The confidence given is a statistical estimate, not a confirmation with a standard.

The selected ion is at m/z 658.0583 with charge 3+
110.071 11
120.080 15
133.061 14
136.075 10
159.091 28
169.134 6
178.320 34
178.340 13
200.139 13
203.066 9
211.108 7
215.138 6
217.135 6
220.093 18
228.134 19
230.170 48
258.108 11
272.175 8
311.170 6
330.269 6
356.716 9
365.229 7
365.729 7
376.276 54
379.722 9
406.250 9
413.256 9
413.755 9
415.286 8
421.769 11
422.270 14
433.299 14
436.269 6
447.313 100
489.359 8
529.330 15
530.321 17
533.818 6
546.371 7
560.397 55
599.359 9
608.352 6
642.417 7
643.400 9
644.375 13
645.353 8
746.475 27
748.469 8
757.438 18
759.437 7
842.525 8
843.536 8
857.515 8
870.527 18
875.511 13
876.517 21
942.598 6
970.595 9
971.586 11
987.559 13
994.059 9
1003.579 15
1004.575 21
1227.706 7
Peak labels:
376.276 → y1 +K[+229.1629]
447.313 → y2 +A
560.397 → y3 +L
746.475 → y4 +W
875.511 → y5 +E
1003.579 → y6 +Q
643.400 → b4
757.438 → b5 +N
870.527 → b6 +L
365.229 → y4-17^2+
857.515 → y5-18
599.359 → y8-18^2+
211.108 → b2-18
842.525 → a6
529.330 → internal-GK[+229.1629]N
642.417 → internal-GK[+229.1629]NL
159.091 → imm(W)
230.170 → whole tag
843.536 → a6 isotope
Proposed peptide: LDGK[+229.1629]NLVQEWLAK[+229.1629]
Match confidence: 0.99
Next best: nothing close
Mass error: -1.4 ppm
Cleavages seen: 9 of 12
Precursor neutral mass: 1971.153 Da

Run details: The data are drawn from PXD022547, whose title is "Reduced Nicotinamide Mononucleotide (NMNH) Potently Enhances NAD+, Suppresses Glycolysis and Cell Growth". Sample organism: Homo sapiens. Sample details: material: cultured cells. Proteins were subjected to digestion with trypsin. MS2 spectra: HCD, acquired on Orbitrap Fusion Lumos.